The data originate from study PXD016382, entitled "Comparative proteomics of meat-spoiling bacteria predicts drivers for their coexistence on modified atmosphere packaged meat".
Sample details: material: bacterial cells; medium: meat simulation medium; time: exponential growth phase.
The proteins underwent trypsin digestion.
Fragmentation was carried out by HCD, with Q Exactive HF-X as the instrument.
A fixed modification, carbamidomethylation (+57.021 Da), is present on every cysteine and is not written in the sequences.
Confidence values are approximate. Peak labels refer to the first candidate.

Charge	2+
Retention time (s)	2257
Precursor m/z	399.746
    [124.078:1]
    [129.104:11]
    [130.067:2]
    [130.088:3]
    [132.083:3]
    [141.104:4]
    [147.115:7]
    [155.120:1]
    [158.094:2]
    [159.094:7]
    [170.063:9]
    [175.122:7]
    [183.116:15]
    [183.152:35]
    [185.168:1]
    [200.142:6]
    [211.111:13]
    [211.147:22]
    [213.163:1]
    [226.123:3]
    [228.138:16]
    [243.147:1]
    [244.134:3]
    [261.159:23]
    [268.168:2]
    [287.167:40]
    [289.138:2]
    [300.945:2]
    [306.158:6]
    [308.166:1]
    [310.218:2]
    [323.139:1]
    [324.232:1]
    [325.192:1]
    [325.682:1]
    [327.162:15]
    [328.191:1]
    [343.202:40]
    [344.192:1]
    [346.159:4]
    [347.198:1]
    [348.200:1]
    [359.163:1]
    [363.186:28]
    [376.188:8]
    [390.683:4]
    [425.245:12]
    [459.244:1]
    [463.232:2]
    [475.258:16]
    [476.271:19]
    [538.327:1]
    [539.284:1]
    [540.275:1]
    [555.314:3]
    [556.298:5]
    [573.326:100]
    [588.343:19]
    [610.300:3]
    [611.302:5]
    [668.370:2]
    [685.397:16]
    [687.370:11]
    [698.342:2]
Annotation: 129.104 y1-H2O, 130.088 y1-NH3, 147.115 y1, 183.152 a2, 211.147 b2, 243.147 y2-H2O, 244.134 y2-NH3, 261.159 y2, 310.218 int. PLV, 324.232 b3, 328.191 int. LVD, 343.202 y6(2+), 359.163 y3-NH3, 376.188 y3, 425.245 int. PLVD, 475.258 y4, 538.327 b5, 588.343 y5, 668.370 y6-NH3, 685.397 y6
Rank 1: LPLVDNK
Probability correct: 99%
Elemental formula: C36H63N9O11
Calculated mass: 797.4647 Da
Cleavages seen: 6 of 6
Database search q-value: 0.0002
Protein match: Inosine-5'-monophosphate dehydrogenase (guaB, A0A1D2KFH5)
Species: Brochothrix thermosphacta
Neutral mass: 797.477 Da